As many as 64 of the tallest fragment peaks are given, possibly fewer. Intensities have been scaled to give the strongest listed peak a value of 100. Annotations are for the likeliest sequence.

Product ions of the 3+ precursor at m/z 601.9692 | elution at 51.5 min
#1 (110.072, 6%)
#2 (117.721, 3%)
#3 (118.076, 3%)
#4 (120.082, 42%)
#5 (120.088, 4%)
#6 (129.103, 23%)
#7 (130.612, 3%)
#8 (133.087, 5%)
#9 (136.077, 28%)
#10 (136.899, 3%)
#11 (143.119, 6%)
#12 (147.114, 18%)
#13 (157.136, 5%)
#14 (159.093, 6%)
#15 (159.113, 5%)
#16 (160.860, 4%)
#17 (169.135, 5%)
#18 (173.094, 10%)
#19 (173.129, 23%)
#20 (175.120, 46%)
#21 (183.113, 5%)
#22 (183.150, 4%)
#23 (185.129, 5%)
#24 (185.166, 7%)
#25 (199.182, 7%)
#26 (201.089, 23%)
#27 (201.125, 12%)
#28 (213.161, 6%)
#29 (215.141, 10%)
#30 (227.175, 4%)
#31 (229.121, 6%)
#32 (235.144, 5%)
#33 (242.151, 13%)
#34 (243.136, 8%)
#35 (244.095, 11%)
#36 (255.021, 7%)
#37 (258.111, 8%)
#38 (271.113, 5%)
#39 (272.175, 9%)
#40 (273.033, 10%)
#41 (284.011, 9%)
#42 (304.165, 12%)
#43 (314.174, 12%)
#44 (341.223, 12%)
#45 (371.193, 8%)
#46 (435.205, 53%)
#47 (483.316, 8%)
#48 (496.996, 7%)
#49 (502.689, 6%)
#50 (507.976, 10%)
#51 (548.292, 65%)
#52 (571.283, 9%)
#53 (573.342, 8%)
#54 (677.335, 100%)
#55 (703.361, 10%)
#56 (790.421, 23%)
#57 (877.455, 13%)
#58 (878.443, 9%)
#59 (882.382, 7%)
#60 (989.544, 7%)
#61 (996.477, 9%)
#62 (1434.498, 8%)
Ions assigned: 173.094 a2+ | 173.129 int SL-CO | 175.120 y1+ | 183.113 int SL-H2O | 201.089 b2+ | 201.125 int SL | 215.141 int EI-CO | 229.121 int LD | 242.151 int IQ | 243.136 int EI | 244.095 int DQ | 258.111 int QE | 304.165 y2+ | 314.174 b3+ | 435.205 y3+ | 548.292 y4+ | 571.283 b5+ | 677.335 y5+ | 790.421 y6+ | 877.455 y7+ | 996.477 b9-H2O+
Suggested sequence: AEIQELDQSLELMER
Conf.: 99%
PTMs: none
Theoretical neutral mass: 1802.8720 Da
Precursor mass error: +7.6 ppm
Protein match: HAUS augmin-like complex subunit 5 (HAUS5, O94927)
Position in protein: 89-103
Species: Homo sapiens
Precursor neutral mass: 1802.886 Da

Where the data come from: Organism: Homo sapiens. Digest: trypsin. Fragmentation | HCD.